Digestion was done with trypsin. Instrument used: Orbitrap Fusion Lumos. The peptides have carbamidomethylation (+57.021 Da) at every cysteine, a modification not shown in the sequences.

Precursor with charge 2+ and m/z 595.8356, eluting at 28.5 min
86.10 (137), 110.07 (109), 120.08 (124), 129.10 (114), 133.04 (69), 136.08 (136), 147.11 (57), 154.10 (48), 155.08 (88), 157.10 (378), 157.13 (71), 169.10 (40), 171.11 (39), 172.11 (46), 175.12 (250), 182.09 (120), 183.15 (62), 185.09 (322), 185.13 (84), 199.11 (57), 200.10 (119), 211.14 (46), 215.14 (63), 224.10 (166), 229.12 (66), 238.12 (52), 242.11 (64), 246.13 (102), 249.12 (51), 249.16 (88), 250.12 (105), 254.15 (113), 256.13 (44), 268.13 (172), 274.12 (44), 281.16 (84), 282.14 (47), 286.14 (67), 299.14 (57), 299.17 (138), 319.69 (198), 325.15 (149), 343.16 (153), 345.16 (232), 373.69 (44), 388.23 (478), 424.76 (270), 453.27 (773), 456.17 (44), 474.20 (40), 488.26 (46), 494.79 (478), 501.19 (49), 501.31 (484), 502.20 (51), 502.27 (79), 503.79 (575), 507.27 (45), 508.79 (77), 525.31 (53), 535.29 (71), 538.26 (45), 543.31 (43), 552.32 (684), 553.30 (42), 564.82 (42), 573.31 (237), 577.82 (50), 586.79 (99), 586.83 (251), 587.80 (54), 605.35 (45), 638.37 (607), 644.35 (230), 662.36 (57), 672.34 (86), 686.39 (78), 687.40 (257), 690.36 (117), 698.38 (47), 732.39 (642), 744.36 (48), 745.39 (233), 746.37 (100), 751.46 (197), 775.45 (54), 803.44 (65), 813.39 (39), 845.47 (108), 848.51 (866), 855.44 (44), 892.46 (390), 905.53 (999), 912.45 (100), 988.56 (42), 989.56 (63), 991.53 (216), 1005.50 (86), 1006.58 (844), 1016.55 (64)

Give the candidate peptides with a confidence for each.
* SPTGPLHIGGVR: 0.99

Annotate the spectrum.
905.53 = y9, 848.51 = y8, 1006.58 = y10, 453.27 = y9++, 552.32 = y11++, 638.37 = y6, 503.79 = y10++, 501.31 = y5, 388.23 = y4, 494.79 = y10-H2O++, 157.10 = a2, 185.09 = b2, 424.76 = y8++, 586.83 = prec-H2O++, 175.12 = y1, 319.69 = y6++, 751.46 = y7, 268.13 = b3-H2O, 343.16 = b4, 325.15 = b4-H2O, 86.10 = immonium L/I, 690.36 = b7, 110.07 = immonium H, 155.08 = internal GP, 672.34 = b7-H2O, 535.29 = b6-H2O, 286.14 = b3, 803.44 = b8, 1016.55 = b11, 989.56 = y10-NH3, 183.15 = internal PL-CO, 662.36 = a7, 199.11 = internal PT, 775.45 = a8, 525.31 = a6, 238.12 = internal PTG-H2O, 211.14 = internal PL, 256.13 = internal PTG, 543.31 = y11-H2O++, 553.30 = b6, 988.56 = y10-H2O, 171.11 = internal IG

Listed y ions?
y1, y4, y5, y6, y7, y8, y9, y10 and y11.

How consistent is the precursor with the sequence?
-0.1 ppm, based on a calculated m/z of 595.8357.